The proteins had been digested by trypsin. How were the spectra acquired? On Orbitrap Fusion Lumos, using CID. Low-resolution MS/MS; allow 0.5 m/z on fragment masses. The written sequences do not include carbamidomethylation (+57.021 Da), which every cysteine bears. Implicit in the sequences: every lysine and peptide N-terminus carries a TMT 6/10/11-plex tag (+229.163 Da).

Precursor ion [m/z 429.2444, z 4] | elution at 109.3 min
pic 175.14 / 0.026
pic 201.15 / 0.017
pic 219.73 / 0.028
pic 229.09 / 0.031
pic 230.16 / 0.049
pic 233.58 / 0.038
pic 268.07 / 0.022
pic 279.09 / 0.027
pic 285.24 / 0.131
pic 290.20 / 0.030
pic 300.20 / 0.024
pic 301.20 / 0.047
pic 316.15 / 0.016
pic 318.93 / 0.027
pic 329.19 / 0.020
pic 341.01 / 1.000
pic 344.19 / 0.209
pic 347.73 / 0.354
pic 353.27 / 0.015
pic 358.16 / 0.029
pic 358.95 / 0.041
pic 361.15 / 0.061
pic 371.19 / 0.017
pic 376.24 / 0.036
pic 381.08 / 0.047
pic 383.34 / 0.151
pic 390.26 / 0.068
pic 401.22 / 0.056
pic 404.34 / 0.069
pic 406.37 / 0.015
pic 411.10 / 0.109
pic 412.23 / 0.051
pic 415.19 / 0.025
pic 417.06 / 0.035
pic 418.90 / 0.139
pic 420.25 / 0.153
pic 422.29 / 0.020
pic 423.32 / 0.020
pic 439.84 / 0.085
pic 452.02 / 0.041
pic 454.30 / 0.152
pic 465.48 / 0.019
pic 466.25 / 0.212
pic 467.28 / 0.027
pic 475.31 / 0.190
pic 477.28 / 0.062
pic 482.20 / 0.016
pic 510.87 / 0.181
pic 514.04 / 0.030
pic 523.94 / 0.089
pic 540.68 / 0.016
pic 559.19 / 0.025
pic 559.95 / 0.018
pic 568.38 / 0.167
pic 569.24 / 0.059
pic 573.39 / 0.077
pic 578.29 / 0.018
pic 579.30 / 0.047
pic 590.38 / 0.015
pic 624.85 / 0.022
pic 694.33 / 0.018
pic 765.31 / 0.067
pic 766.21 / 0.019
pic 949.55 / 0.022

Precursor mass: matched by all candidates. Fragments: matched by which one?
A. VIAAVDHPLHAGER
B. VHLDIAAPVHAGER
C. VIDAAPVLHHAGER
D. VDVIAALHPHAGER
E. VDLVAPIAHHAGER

B - VHLDIAAPVHAGER. How many b and y ions does each candidate match? 11 for A, 29 for B, 10 for C, 10 for D and 10 for E.

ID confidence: confident
Fragment annotation: y10+++ at 341.01; b4++ at 347.73; b2+ at 466.25; y3-NH3+ at 344.19; b7++ at 475.31; y10++ at 510.87; y11++ at 568.38; y9++ at 454.30; y7++ at 383.34; y8++ at 418.90; y5++ at 285.24; y12-H2O+++ at 411.10; b8++ at 523.94; b6++ at 439.84; b9++ at 573.39; b5++ at 404.34; y7+ at 765.31; y3+ at 361.15; a1+ at 301.20; b3+ at 579.30; b3++ at 290.20; b2+ isotope at 467.28; y1+ at 175.14; y4-NH3+ at 415.19; y12++ at 624.85; b7+ at 949.55; y7+ isotope at 766.21